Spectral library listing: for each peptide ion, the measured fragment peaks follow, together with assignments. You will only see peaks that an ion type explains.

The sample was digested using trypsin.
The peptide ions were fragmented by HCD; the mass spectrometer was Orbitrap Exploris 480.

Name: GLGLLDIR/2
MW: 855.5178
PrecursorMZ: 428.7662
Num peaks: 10
143.117 100 a2
171.111 50 b2
175.118 7 y1
228.133 15 b3
288.200 54 y2
399.224 5 internal-GLLD
403.228 9 y3
516.311 21 y4
629.391 9 y5
686.412 71 y6
Probability: 0.99

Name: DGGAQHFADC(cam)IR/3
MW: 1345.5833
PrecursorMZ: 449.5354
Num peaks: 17
120.080 33 imm(F)
145.060 77 a2
173.054 58 b2
175.118 27 y1
230.075 16 b3
288.203 14 y2
459.714 71 y7++
514.737 37 y8-H2O++
515.232 71 y8-NH3++
559.261 22 y9++
563.257 46 y4
579.262 16 y10-NH3++
587.772 40 y10++
616.280 23 y11++
634.294 88 y5
781.359 100 y6
918.422 36 y7
Probability: 0.99